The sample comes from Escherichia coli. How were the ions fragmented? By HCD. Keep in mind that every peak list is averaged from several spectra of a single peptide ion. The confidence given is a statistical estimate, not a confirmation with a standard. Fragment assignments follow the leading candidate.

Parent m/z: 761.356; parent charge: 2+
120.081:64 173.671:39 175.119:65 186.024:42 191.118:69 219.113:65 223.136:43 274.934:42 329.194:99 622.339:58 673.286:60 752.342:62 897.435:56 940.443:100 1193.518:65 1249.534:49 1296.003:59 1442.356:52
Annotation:
y1 +R: 175.119
y3 +PG: 329.194
b2 +AF: 219.113
b11: 1193.518
y6-17: 622.339
y9-17: 940.443
a2: 191.118
precursor-18^2: 752.342
imm. F: 120.081
Peptide call: AFSC(+57.02)VSAC(+57.02)GPRPGR
Certainty: 60%
Competing matches: anything else (prob. 40%)